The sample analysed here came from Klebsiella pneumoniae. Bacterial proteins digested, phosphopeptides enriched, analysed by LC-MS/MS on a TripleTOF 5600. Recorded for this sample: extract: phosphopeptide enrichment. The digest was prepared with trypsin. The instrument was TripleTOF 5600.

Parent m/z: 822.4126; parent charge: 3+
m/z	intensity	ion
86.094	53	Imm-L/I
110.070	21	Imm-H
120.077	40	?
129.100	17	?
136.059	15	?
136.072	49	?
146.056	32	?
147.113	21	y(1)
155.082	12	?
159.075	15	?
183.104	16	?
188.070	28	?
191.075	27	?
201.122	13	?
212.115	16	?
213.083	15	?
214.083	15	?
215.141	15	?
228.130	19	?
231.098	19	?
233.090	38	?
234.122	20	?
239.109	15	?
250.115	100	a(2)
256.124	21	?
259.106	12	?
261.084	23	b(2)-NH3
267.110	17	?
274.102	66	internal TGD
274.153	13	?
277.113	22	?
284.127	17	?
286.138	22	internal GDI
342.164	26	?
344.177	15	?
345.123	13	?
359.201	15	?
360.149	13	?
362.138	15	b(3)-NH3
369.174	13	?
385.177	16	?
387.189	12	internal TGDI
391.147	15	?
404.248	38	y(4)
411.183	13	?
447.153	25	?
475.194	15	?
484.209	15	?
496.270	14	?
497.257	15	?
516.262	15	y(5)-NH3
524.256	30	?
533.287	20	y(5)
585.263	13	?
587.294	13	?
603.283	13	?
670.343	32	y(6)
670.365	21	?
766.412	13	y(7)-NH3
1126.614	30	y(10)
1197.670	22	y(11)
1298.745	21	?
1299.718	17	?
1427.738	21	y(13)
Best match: NYTGDILNFETATELLHESGIK [good]
Mods: none | Monoisotopic mass: 2464.2122 Da | Backbone bonds with an ion: 7 of 21 | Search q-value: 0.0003 | Observed mass: 2464.216 Da